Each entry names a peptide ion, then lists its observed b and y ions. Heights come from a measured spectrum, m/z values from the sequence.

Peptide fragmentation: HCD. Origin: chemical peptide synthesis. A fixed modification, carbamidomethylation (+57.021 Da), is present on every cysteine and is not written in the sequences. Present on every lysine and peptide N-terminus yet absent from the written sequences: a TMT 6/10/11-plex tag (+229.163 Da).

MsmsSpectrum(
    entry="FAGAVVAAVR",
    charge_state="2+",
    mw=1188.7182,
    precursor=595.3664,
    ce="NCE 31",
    mz=np.array([175.119, 274.187, 377.239, 416.262, 448.276, 505.297, 515.330, 576.334, 614.398, 675.403, 685.436, 742.457, 774.471, 813.494, 845.508, 916.545, 1015.614]),
    i=np.array([100, 5, 52, 7, 27, 8, 8, 21, 10, 56, 8, 34, 24, 68, 21, 39, 21]),
    assignment=["y1", "y2", "b1", "y4", "b2", "b3", "y5", "b4", "y6", "b5", "y7", "y8", "b6", "y9", "b7", "b8", "b9"]
)

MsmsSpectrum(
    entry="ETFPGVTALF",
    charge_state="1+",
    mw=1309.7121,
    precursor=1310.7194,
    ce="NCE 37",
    mz=np.array([279.170, 359.213, 460.260, 607.329, 704.398, 761.403, 860.472, 961.519, 1032.556, 1145.640]),
    i=np.array([3, 53, 100, 86, 14, 51, 23, 17, 10, 3]),
    assignment=["y2", "b1", "b2", "b3", "y7", "b5", "b6", "b7", "b8", "b9"]
)

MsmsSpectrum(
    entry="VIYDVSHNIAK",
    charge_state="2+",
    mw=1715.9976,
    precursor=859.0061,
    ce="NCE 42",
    mz=np.array([329.239, 376.276, 442.323, 447.313, 522.290, 560.397, 579.311, 605.386, 674.440, 720.413, 811.499, 819.481, 898.531, 906.513, 997.599, 1043.572, 1112.626, 1157.615, 1270.699, 1275.689, 1341.736, 1388.774]),
    i=np.array([100, 63, 54, 41, 2, 18, 5, 11, 27, 94, 15, 22, 13, 27, 7, 5, 5, 9, 2, 3, 3, 2]),
    assignment=["b1", "y1", "b2", "y2", "b7++", "y3", "b8++", "b3", "y4", "b4", "y5", "b5", "y6", "b6", "y7", "b7", "y8", "b8", "b9", "y9", "b10", "y10"]
)

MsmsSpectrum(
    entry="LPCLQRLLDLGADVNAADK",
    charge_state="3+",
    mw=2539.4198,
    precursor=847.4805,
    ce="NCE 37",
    mz=np.array([343.254, 376.276, 491.303, 499.294, 562.340, 600.338, 612.378, 633.377, 669.892, 713.422, 726.434, 747.420, 846.488, 847.977, 897.511, 954.532, 961.515, 990.051, 1025.569, 1032.552, 1051.067, 1083.083, 1089.574, 1099.594, 1202.658, 1338.776]),
    i=np.array([100, 93, 24, 9, 24, 7, 9, 21, 94, 9, 7, 24, 35, 68, 7, 11, 7, 4, 4, 6, 4, 19, 14, 63, 27, 6]),
    assignment=["b1", "y1", "y2", "b6++", "y3", "b3", "b8++", "y4", "b9++", "b4", "b10++", "y5", "y6", "b13++", "b14++", "b15++", "y7", "b16++", "b17++", "y8", "y17++", "b18++", "y9", "y18++", "y10", "b9"]
)